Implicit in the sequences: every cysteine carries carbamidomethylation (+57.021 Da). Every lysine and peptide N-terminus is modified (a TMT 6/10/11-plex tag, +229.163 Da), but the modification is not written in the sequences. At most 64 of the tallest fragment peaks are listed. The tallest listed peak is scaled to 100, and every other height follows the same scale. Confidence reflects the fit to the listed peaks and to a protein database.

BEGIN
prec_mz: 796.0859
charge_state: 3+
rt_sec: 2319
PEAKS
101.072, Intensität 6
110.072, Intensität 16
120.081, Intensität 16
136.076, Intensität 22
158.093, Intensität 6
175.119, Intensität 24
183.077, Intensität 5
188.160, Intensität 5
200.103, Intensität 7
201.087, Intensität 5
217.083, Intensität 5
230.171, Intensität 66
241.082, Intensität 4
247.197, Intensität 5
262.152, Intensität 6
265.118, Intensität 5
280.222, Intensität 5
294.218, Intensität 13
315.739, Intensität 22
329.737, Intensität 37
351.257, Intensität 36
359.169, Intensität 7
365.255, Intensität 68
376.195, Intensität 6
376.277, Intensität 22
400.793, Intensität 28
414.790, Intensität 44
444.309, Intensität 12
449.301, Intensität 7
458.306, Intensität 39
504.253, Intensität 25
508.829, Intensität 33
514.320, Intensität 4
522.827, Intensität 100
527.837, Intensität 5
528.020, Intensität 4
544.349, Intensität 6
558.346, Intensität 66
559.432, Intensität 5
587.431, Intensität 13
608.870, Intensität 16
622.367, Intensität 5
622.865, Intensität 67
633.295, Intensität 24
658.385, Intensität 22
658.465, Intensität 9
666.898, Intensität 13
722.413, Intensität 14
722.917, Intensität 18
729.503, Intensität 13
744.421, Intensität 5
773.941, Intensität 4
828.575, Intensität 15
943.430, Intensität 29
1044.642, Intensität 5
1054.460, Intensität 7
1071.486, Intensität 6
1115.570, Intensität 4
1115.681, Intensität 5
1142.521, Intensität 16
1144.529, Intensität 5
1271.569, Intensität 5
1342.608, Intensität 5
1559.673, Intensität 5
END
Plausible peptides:
* KAAVSEAEAQFYEQNSR (99%)
Elemental formula: C98[13C]8H166N26[15N]2O34; Monoisotopic mass: 2385.2330 Da; Intensity explained: 76%; Backbone bonds with an ion: 15 of 16; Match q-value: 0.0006; Protein match: Alpha-N-acetylglucosaminidase (Naglu, O88325); Location: 625-641; Species: Mus musculus
Interpreted peaks:
101.07,imm(Q)
120.08,imm(F)
136.08,imm(Y)
158.09,y1-NH3
175.12,y1
183.08,int EA-H2O
200.10,int AQ
201.09,int EA
217.08,int SE
230.17,cleaved tag
262.15,y2
294.22,b1^2+
329.74,b2^2+
359.17,y3-NH3
365.26,b3^2+
376.20,y3
414.79,b4^2+
449.30,b5-H2O^2+
458.31,b5^2+
504.25,y4
522.83,b6^2+
558.35,b7^2+
559.43,a1
587.43,b1
622.87,b8^2+
633.30,y5
658.39,b9^2+
658.47,b2
722.41,b10^2+
722.92,b10^2+ 13C
729.50,b3
828.58,b4
943.43,y7
1044.64,b6
1054.46,y8-NH3
1071.49,y8
1115.68,b7
1142.52,y9
1271.57,y10
1342.61,y11

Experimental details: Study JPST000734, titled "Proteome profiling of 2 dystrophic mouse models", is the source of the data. Species: Mus musculus. The sample: strain: C57BL/6 background; material: tibialis anterior muscle; health: mixed: healthy and Duchenne muscular dystrophy models; time: 16 weeks of age; multiplexed genotypes: wild type, mdx, mdx52 (3 mice each); fraction: IEF fraction 72. Proteolysis was carried out with trypsin. The instrument was Q Exactive, and the fragmentation method was HCD.